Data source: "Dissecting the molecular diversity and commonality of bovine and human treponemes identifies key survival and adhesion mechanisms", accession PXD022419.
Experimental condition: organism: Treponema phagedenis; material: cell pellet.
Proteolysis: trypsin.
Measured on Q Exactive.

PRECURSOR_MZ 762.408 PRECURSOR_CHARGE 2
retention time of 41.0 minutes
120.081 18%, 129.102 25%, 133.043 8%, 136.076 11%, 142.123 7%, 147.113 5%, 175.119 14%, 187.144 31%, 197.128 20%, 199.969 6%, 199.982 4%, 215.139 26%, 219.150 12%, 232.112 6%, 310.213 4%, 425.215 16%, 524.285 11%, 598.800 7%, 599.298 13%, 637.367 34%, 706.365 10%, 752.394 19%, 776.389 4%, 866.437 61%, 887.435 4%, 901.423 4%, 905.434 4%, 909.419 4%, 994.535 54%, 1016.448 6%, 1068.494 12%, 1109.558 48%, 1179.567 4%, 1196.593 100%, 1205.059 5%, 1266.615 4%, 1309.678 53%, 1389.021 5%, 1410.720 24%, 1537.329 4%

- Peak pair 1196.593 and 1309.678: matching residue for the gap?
  With a residue mass of 113.084, leucine or isoleucine (L/I) matches the gap of 113.085.

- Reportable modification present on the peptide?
  No, none to report.

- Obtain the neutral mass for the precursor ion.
  The value is 1522.801 Da, the product of (m/z − 1.00728) and 2.

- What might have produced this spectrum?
  ITISDKNDLVSYR
Estimated confidence: confident, 99%

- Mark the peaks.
  175.119 y1, 425.215 y3, 524.285 y4, 637.367 y5, 752.394 y6, 866.437 y7, 994.535 y8, 1109.558 y9, 1196.593 y10, 598.800 y10^2, 1309.678 y11, 1410.720 y12, 215.139 b2, 1179.567 y10-17, 197.128 b2-18, 310.213 b3-18, 187.144 a2, 136.076 imm. Y

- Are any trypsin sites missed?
  1 in total, after K6.

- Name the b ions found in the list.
  b2.